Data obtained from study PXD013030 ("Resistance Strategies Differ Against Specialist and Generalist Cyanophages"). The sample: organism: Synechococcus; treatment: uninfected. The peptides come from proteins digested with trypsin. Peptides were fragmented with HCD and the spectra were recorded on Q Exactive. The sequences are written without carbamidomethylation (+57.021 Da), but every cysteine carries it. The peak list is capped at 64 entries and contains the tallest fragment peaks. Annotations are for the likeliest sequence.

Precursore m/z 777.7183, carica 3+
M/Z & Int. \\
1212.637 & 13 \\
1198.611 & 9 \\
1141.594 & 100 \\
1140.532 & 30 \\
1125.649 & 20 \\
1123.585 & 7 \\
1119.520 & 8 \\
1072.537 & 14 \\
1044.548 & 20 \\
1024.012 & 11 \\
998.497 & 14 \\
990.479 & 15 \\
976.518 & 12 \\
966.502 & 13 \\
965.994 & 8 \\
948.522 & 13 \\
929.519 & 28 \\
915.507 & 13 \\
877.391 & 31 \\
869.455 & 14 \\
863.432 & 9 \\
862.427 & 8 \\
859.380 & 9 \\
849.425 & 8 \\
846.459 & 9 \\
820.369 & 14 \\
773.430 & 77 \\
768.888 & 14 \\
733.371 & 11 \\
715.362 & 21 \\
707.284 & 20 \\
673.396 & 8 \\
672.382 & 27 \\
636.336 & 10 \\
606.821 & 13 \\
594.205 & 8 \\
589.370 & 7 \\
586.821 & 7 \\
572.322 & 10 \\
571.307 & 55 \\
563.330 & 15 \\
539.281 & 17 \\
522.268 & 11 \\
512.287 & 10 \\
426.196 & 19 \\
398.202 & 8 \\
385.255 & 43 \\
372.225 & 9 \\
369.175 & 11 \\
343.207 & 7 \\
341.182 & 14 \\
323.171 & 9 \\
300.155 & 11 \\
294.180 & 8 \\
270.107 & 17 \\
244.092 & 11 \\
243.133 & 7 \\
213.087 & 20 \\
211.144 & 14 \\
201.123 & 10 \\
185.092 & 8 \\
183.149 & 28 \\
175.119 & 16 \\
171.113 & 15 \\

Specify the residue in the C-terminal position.
It is arginine (R).

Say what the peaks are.
175.119: y1, 385.255: y3, 672.382: y5, 773.430: y6, 929.519: y8, 1044.548: y9, 1141.594: y10, 571.307: y10^2+, 1212.637: y11, 606.821: y11^2+, 201.123: b2, 707.284: b6, 820.369: b7, 877.391: b8, 990.479: b9, 1119.520: b10, 1123.585: y10-H2O, 859.380: b8-H2O, 171.113: int IG, 183.149: int PI-CO, 185.092: int PD-CO, 211.144: int PI, 213.087: int PD, 243.133: int IE, 270.107: int PDG, 300.155: int GIE, 369.175: int PDGV

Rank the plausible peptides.
LSDEDFIGIEAPDGVTTWPIR
Probability: 99%
Not ruled out: -

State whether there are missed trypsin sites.
Missed cleavages: none.